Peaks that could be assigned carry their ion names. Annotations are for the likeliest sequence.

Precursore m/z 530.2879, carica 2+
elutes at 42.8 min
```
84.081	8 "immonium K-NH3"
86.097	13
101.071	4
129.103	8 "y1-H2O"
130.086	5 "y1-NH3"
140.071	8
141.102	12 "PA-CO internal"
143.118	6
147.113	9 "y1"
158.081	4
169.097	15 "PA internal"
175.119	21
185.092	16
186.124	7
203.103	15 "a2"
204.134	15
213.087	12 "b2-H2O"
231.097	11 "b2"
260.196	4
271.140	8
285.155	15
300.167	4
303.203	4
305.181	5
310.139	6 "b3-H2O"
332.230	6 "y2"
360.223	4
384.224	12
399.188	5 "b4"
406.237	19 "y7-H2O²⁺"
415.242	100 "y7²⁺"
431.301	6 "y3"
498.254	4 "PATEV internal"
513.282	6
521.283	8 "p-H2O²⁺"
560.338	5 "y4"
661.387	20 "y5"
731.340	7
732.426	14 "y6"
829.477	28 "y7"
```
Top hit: ETPATEVK(+57.02)K (prob. 0.70)

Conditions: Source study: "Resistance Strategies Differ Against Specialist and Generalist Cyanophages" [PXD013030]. The sample: organism: Synechococcus; treatment: cyanophage infection. Proteolytic enzyme: trypsin. The measurements used Q Exactive as the mass spectrometer and HCD for fragmentation.